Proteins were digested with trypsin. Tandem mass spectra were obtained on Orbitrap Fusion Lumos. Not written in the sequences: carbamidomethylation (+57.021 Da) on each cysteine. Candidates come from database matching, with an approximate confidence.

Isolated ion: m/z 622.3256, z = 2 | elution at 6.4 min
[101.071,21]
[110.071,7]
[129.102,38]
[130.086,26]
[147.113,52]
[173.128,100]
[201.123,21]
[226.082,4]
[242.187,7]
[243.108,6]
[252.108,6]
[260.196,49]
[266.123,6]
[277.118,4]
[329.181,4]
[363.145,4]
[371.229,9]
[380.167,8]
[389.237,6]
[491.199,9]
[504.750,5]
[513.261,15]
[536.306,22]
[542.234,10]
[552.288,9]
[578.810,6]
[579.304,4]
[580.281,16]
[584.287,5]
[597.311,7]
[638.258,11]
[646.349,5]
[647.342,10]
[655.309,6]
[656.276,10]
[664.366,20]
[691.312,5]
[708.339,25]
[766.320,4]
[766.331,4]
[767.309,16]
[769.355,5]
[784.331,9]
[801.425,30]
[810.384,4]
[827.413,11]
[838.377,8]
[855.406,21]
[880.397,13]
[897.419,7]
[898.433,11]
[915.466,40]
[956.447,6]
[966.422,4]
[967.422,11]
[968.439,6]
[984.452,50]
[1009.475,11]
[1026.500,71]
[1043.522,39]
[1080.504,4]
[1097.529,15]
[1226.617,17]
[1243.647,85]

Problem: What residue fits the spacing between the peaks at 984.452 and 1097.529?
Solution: A residue mass of 113.084, that of leucine or isoleucine (L/I), matches the observed gap of 113.077.

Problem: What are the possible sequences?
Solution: SLQNHQFELK
Est. probability: 99%
Other possibilities: -

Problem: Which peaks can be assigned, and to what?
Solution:
a_2 173.128
precursor 1243.647
y_8-NH3 1026.500
y_1 147.113
b_8 984.452
y_2 260.196
y_7 915.466
y_8 1043.522
y_1-H2O 129.102
y_6 801.425
y_1-NH3 130.086
b_6 708.339
y_4 536.306
b_7 855.406
b_2 201.123
immonium Q 101.071
y_5 664.366
b_5 580.281
b_9 1097.529
y_8-H2O++ 513.261
b_8-NH3 967.422
a_7 827.413
y_7-NH3 898.433
internal-HQFE 542.234
y_5-NH3 647.342
a_5 552.288
y_3-H2O 371.229
internal-QNH 380.167
b_7-NH3 838.377
immonium H 110.071
y_2-H2O 242.187
internal-HQ 266.123
internal-NH 252.108
internal-QN 243.108
y_9++ 578.810
y_3 389.237
b_6-NH3 691.312
y_5-H2O 646.349
b_3 329.181
internal-FE 277.118
b_9-NH3 1080.504

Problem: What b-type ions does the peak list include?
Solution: b2, b3, b5, b6, b7, b8 and b9.